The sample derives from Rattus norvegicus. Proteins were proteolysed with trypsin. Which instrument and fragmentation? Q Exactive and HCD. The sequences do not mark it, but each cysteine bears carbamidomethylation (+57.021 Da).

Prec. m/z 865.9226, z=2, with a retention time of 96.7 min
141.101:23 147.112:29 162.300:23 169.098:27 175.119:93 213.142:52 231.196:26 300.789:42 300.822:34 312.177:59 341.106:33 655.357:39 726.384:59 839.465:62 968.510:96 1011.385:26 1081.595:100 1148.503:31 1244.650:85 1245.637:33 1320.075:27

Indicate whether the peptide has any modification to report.
No, none.

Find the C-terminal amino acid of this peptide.
R, that is, arginine.

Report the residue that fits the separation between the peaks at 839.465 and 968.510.
Peak-to-peak difference 129.045; matches glutamate (E), residue mass 129.043.

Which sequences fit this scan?
  EDNQYLELATLEHR | 0.99

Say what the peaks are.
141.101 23 ?
147.112 29 ?
162.300 23 ?
169.098 27 ?
175.119 93 y1
213.142 52 ?
231.196 26 ?
300.789 42 ?
300.822 34 ?
312.177 59 y2
341.106 33 b3-H2O
655.357 39 y5
726.384 59 y6
839.465 62 y7
968.510 96 y8
1011.385 26 ?
1081.595 100 y9
1148.503 31 ?
1244.650 85 y10
1245.637 33 ?
1320.075 27 ?

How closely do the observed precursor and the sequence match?
We calculate m/z 865.9208, so the error is +2.0 ppm.

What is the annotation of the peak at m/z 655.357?
m/z 655.357 is due to y5, that is, the last 5 residues (TLEHR), charge 1+.

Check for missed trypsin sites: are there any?
It has none.

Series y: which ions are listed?
y1, y2, y5, y6, y7, y8, y9 and y10.